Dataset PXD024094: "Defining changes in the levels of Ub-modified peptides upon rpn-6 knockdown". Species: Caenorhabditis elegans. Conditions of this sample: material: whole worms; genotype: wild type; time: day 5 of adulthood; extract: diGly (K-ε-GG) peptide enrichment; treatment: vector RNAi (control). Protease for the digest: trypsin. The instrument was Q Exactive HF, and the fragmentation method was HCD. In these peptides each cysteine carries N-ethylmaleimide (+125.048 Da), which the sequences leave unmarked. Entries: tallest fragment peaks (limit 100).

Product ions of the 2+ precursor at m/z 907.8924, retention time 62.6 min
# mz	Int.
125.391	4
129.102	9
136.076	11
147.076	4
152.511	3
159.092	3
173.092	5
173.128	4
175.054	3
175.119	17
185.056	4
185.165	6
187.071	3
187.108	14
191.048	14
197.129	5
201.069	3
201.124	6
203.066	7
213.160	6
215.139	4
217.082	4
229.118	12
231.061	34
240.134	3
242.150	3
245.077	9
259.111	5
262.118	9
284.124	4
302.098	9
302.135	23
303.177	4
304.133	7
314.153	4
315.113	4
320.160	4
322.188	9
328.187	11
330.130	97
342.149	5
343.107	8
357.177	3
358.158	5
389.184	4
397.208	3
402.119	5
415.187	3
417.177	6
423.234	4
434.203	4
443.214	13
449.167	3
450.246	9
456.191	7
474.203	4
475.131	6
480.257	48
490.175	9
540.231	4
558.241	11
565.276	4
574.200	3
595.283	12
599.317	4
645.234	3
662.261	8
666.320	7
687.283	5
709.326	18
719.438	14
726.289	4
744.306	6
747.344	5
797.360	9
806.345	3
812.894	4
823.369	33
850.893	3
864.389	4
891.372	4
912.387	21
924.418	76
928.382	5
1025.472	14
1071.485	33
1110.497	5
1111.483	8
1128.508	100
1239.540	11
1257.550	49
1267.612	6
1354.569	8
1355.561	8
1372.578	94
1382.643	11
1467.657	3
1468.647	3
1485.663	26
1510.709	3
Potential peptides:
  DDVLDEGFTNNDGTFR | 99%
Modified residues: none | Chemical formula: C76H111N21O31 | Monoisotopic mass: 1813.7755 Da | Explained intensity: 71% | Bonds covered: 14 of 15 | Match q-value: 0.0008 | Peptide ends: one end was not made by the enzyme | Residues the ladder does not order: none
Peak identities:
175.12  y1+
322.19  y2+
423.23  y3+
480.26  y4+
595.28  y5+
709.33  y6+
823.37  y7+
924.42  y8+
1071.49  y9+
1128.51  y10+
1257.55  y11+
1372.58  y12+
1485.66  y13+
231.06  b2+
330.13  b3+
443.21  b4+
558.24  b5+
687.28  b6+
744.31  b7+
891.37  b8+
806.35  y7-NH3+
1110.50  y10-H2O+
1111.48  y10-NH3+
1239.54  y11-H2O+
1354.57  y12-H2O+
1355.56  y12-NH3+
1467.66  y13-H2O+
540.23  b5-H2O+
726.29  b7-H2O+
203.07  a2+
302.14  a3+
185.17  VL-CO internal
187.07  EG internal
201.12  LD-CO internal
213.16  VL internal
217.08  DE-CO internal
229.12  LD internal
245.08  DE internal
302.10  DEG internal
328.19  DVL internal
358.16  LDE internal
449.17  DEGF internal